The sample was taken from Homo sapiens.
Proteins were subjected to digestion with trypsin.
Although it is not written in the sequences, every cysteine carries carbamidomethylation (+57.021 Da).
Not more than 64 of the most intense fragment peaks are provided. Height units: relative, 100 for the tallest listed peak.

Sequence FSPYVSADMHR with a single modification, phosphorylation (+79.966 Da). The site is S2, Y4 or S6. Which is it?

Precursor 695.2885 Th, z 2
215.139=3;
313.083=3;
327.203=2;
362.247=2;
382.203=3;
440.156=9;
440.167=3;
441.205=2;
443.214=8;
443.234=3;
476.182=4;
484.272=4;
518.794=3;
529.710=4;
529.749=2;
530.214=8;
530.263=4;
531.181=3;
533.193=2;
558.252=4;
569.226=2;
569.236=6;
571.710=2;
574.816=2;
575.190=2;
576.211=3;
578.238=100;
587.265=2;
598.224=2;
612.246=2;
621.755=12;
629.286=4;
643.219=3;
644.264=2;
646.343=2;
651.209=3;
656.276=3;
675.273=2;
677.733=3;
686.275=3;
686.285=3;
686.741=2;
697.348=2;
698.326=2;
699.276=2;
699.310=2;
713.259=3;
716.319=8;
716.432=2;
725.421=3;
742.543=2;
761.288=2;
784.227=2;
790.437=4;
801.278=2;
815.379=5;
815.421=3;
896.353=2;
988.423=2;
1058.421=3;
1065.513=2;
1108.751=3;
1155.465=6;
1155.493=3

Site assignment: Y4 (FSPY[Phospho]VSADMHR). With the modification on Y4 there is a fit to y8^2 at 529.710, y9^2 at 578.238 and y9 at 1155.465; with it on S2 there is not. What is seen for b4 at 575.190, y6 at 716.319 and y7 at 815.379 fits Y4 and does not fit S6.

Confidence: 99%
Peak identities: y9^2 (578.238) | y10^2 (621.755) | internal-PY[Phospho]V (440.156) | y6 (716.319) | y3 (443.214) | y9 (1155.465) | y7 (815.379) | y5 (629.286) | y8^2 (529.710) | y4 (558.252) | y8 (1058.421) | internal-PY[Phospho]VSAD (713.259) | precursor-18^2 (686.285) | b6 (761.288) | b4 (575.190) | y9-18^2 (569.226) | y5-17 (612.246) | y6-17 (699.276)